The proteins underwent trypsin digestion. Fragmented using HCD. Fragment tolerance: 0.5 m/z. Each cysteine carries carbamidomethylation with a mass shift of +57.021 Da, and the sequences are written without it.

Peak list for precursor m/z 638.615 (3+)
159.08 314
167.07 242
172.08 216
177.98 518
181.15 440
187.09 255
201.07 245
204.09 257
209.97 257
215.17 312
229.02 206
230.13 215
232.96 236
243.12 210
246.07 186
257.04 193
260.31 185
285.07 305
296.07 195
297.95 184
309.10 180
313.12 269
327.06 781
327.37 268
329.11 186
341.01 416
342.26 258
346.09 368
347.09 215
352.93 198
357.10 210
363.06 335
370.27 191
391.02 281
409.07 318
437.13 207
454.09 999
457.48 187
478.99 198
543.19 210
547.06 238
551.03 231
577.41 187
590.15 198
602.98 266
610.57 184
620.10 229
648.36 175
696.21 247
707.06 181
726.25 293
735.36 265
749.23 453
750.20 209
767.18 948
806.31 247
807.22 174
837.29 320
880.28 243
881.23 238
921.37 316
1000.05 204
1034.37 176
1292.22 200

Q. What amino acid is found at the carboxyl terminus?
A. Asparagine, N.

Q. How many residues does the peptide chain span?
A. The peptide is 16 residues long.

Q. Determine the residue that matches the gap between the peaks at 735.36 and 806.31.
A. Gap 70.95: alanine (A), residue mass 71.04.

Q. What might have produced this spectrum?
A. [Carbamyl]-HCLPSELLDACTFHGN
Certainty: probable
Lower-ranked matches: none close

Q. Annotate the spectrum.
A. 327.06 -> y3+, 735.36 -> y6+, 806.31 -> y7+, 921.37 -> y8+, 1034.37 -> y9+, 181.15 -> b1+, 341.01 -> b2+, 454.09 -> b3+, 551.03 -> b4+, 767.18 -> b6+, 880.28 -> b7+, 590.15 -> b10++, 172.08 -> y2-H2O+, 309.10 -> y3-H2O+, 749.23 -> b6-H2O+, 313.12 -> a2+, 750.20 -> b6-H2O+ isotope

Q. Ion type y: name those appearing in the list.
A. y3, y6, y7, y8 and y9.

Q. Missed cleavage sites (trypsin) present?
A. There are none.

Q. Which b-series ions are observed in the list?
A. b1, b2, b3, b4, b6, b7 and b10.

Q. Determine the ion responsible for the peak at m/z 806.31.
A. The ion at m/z 806.31 is y7+, corresponding to the last 7 residues (ACTFHGN), charge 1+.